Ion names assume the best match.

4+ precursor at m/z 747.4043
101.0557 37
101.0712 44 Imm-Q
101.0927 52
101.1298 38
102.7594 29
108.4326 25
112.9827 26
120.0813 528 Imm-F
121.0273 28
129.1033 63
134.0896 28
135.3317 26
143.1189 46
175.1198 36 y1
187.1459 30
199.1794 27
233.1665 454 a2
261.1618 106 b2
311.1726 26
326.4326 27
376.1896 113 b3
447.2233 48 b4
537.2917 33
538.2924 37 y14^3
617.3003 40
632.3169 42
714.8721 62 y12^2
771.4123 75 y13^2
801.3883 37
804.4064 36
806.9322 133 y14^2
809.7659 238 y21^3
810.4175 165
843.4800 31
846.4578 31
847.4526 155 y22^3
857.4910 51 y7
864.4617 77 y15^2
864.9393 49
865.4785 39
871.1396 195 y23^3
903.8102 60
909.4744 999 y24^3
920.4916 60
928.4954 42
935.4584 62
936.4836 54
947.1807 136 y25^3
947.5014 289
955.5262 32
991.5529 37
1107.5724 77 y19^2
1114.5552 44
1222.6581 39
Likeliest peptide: FLDAIGRPELFDALANRDDWQLIAAR
Estimated probability: 0.90
Molecular formula: C135H208N38O39
Theoretical neutral mass: 2985.5461 Da
Precursor mass error: +14.1 ppm
Bond coverage: 12 of 25
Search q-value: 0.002
Protein match: Pyridine nucleotide-disulfide oxidoreductase (C3Y92_19830, A0A4P6HQF6)
Protein positions: 224-249

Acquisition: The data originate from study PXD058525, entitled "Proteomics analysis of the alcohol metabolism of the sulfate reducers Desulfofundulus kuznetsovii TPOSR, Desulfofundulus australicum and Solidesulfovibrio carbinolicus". Sample details: material: cells; genotype: wild type; treatment: electron donor: methanol; dose: 20 mM; medium: sulfate basal medium with cobalt and vitamin B12; time: mid-exponential phase. Digestion protease: trypsin. Spectra were acquired by HCD fragmentation; the instrument was Orbitrap Exploris 480.